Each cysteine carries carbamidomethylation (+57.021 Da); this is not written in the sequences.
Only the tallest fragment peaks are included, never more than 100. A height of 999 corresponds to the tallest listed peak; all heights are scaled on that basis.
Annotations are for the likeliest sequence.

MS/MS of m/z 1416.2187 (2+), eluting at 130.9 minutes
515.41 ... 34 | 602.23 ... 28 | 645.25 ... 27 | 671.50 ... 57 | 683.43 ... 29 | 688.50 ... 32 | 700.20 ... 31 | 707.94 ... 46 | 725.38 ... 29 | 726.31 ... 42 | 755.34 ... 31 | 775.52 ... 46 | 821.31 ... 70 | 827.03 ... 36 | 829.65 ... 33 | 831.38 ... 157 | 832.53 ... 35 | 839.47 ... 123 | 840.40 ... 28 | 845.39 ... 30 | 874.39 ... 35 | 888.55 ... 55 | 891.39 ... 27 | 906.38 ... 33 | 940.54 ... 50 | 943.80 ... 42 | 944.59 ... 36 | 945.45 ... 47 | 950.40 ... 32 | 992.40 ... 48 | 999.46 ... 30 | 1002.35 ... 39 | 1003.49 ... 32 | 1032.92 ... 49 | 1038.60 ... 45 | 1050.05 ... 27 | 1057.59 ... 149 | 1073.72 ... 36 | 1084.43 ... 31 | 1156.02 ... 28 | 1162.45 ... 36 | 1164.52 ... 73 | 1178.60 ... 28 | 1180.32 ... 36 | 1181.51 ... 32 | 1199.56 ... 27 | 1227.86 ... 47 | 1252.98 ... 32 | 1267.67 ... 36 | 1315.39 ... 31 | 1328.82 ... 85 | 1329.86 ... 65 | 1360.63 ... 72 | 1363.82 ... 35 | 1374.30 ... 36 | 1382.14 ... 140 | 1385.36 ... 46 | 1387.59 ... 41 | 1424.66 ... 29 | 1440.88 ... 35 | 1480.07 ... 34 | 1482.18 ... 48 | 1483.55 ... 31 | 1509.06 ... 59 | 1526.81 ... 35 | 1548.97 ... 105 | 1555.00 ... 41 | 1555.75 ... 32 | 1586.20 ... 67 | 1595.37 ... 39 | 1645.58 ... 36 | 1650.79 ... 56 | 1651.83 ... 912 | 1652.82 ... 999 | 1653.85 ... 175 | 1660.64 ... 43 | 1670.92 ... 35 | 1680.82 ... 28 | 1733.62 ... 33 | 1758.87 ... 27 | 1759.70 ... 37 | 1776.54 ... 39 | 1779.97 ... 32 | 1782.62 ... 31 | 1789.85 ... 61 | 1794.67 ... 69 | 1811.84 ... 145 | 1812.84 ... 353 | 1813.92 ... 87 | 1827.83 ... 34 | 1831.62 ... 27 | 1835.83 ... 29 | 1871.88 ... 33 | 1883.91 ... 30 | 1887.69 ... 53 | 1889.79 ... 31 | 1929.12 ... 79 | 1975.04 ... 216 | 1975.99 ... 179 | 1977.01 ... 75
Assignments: 831.38 -> y8, 1057.59 -> y10 +LL, 1227.86 -> y12 +AV, 1328.82 -> y13 +T, 1651.83 -> y16 +PPE, 1811.84 -> y17 +C, 1975.04 -> y18 +Y, 726.31 -> b7-H2O, 839.47 -> b8-H2O, 1002.35 -> b9-H2O, 1162.45 -> b10-H2O, 992.40 -> a9, 832.53 -> y8 iso1, 840.40 -> b8-H2O iso1, 1329.86 -> y13 iso1, 1652.82 -> y16 iso1, 1975.99 -> y18 iso1
Likeliest peptide: EGILSDEIYCPPETAVLLGSYAVQAK[Label:13C(6)15N(2)]
Match probability: 0.90
Mods: a heavy SILAC label on K26
Theoretical neutral mass: 2830.4190 Da
Bonds covered: 7 of 25
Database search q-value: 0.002
Source protein: Ezrin (EZR, P15311)
Organism: Homo sapiens
Neutral mass: 2830.423 Da
Order not fixed by the main ion series: E1-I8, P11-E13, A15-V16, G19-K26

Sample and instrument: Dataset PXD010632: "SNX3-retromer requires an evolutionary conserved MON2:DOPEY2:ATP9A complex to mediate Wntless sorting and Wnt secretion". Source species: Homo sapiens. The sample: strain: RPE-1; material: cell lysate; extract: GFP nanotrap immunoprecipitation; silac channels: GFP (light), GFP-SNX3 (medium), GFP-SNX12 (heavy). Digestion: trypsin. Fragment spectra were generated by CID and measured on LTQ Orbitrap Velos. Fragment m/z values are accurate only to about 0.5.